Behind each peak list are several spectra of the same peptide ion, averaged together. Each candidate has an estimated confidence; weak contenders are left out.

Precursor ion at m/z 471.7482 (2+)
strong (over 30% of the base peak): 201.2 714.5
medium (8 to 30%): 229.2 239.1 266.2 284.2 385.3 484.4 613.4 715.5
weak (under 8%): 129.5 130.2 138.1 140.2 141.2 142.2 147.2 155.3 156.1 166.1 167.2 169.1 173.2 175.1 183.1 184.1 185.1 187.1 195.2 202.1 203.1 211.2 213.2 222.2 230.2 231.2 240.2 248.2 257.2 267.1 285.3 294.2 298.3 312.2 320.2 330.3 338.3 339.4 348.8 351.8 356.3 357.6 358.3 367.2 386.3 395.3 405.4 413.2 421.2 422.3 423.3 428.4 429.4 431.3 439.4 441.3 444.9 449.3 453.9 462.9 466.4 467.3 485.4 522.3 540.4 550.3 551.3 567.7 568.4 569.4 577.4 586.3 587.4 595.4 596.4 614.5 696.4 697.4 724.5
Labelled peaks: {"201.2": "a2", "714.5": "y6", "284.2": "y2", "613.4": "y5", "484.4": "y4", "229.2": "b2", "385.3": "y3", "715.5": "y6 isotope", "266.2": "y2-H2O", "147.2": "y1", "595.4": "y5-H2O", "696.4": "y6-H2O", "330.3": "b3", "312.2": "b3-H2O", "540.4": "b5-H2O", "485.4": "y4 isotope", "467.3": "y4-NH3", "466.4": "y4-H2O", "614.5": "y5 isotope", "367.2": "y3-H2O", "211.2": "b2-H2O", "441.3": "b4-H2O", "386.3": "y3 isotope", "596.4": "y5-H2O isotope"}
Proposed peptide: DLTEVTHK (confidence 99%)
Elemental formula: C40H67N11O15; Theoretical neutral mass: 941.4818 Da; Matched intensity: 64%; Backbone bonds with an ion: 6 of 7; Source protein: Peptidyl-prolyl cis-trans isomerase, microsomal (Q10724); Protein positions: 3-10

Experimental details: This sample is of Zea mays origin. The fragmentation method was HCD. Fragments were measured at unit resolution, so match them within 0.5 m/z.